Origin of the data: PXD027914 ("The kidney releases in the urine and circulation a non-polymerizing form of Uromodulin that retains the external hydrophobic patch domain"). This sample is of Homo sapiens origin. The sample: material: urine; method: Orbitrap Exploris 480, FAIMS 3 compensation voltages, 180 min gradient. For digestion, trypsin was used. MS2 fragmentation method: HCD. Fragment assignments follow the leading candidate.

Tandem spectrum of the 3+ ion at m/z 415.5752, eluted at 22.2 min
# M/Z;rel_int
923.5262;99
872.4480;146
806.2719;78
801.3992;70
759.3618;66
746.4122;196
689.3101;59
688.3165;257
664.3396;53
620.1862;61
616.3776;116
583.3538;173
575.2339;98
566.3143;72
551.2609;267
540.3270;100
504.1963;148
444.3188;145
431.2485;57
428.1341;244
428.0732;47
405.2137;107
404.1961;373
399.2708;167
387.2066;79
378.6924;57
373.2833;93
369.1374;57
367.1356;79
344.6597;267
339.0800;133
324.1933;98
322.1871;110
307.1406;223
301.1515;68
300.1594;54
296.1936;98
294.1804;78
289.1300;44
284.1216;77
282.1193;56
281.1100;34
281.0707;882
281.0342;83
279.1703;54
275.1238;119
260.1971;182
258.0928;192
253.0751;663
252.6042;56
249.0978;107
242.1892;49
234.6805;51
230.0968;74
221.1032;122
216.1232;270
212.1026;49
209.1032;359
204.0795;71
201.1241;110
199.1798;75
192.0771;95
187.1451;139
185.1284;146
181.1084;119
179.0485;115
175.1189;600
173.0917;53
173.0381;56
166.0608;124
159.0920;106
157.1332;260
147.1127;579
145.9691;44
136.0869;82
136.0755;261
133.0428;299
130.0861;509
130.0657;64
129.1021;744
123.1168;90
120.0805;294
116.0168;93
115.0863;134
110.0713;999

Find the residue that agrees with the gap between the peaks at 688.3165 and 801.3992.
The gap comes to 113.0827. The residue that fits is leucine or isoleucine (L/I), residue mass 113.0841.

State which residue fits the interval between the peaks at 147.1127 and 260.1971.
Peak-to-peak difference 113.0844; matches leucine or isoleucine (L/I), residue mass 113.0841.

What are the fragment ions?
147.1127: y1 +K, 260.1971: y2 +L, 373.2833: y3 +L, 187.1451: y3++, 444.3188: y4 +A, 923.5262: y8, 566.3143: y10++ +AH, 185.1284: b2 +LA, 322.1871: b3 +H, 688.3165: b6 +HND, 344.6597: b6++, 801.3992: b7 +I, 872.4480: b8 +A, 129.1021: y1-H2O, 130.0861: y1-NH3, 157.1332: a2, 367.1356: int HND, 504.1963: int HHND, 110.0713: imm(H)

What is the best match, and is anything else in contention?
LAHHNDIALLK
Confidence: confident

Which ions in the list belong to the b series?
b2, b3, b6, b7 and b8.

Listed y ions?
y1, y2, y3, y4, y8 and y10.

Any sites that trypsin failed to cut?
Zero.

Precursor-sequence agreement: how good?
The mass error is +0.1 ppm, as the calculated m/z is 415.5752.